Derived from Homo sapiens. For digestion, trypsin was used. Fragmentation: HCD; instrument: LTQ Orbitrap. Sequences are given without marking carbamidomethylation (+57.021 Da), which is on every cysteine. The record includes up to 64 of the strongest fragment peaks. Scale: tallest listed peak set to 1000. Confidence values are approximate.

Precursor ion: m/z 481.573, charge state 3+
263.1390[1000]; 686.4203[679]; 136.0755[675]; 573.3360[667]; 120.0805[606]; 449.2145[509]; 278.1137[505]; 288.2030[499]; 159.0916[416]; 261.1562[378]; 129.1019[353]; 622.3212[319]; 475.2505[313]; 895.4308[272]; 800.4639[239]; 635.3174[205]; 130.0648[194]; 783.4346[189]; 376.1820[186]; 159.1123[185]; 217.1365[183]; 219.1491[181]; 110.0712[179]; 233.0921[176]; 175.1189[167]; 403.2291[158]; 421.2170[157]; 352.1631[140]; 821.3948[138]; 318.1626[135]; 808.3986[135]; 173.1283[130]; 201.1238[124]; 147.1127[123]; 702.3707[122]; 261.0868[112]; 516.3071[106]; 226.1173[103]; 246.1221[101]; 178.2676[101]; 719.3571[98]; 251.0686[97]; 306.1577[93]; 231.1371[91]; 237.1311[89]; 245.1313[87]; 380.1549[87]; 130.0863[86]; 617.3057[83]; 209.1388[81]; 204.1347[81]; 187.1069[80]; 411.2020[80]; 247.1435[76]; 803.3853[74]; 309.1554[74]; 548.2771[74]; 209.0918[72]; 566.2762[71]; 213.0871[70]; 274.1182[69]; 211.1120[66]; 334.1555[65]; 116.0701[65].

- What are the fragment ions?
  110.0712 is H immonium | 120.0805 is F immonium | 129.1019 is y1-18 | 130.0863 is y1-17 | 147.1127 is y1 | 159.0916 is W immonium | 213.0871 is b2 | 261.1562 is y2 | 309.1554 is b6-18^2 | 318.1626 is b6^2 | 352.1631 is internal DVH | 376.1820 is y3 | 411.2020 is b7^2 | 421.2170 is a4 | 449.2145 is b4 | 475.2505 is y4 | 548.2771 is b5 | 566.2762 is y9^2 | 617.3057 is b6-18 | 622.3212 is y5 | 635.3174 is b6 | 803.3853 is b7-18 | 808.3986 is y6 | 821.3948 is b7 | 895.4308 is y7

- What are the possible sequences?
  PDVHVSWFVDNK
Estimated confidence: 99%
Also possible: none close